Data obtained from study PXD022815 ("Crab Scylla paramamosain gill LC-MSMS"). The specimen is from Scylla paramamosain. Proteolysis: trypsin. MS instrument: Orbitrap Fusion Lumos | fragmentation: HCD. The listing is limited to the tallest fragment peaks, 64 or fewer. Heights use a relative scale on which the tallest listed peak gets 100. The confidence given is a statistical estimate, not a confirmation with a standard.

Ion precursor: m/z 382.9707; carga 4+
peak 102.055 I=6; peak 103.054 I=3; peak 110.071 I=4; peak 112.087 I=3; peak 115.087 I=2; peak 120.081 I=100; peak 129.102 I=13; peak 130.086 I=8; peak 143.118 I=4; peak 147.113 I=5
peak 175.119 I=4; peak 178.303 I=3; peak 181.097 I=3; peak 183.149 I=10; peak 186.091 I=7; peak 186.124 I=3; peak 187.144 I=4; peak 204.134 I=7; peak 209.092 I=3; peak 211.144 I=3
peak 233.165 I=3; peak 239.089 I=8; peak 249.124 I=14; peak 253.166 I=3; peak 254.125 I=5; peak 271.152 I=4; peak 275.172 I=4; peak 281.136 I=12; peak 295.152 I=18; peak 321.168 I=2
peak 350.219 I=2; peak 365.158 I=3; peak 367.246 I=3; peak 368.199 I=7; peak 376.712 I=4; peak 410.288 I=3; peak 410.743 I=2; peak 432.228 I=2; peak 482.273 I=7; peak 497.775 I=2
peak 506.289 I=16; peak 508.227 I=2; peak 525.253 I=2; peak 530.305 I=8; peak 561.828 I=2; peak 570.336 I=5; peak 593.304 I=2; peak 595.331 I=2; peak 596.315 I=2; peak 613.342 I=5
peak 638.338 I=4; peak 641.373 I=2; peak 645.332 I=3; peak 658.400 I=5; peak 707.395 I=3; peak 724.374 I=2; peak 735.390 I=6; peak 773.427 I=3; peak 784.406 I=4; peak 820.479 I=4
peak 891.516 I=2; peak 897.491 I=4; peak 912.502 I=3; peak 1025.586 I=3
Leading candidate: IFEPLRDNRLAGK
Reliability: 99%
Molecular formula: C68H113N21O19
Error: +1.0 ppm
Intensity explained: 47%
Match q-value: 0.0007
Assignments: 102.055 is imm. E, 112.087 is imm. R-NH3, 120.081 is imm. F, 129.102 is y1-H2O, 130.086 is y1-NH3, 147.113 is y1, 186.124 is y2-H2O, 204.134 is y2, 233.165 is a2, 275.172 is y3, 367.246 is int. PLR, 482.273 is int. PLRD, 561.828 is y10-NH3(2+), 570.336 is y10(2+), 596.315 is int. PLRDN, 641.373 is y6-NH3, 658.400 is y6, 773.427 is y7, 912.502 is y8-NH3, 1025.586 is y9-NH3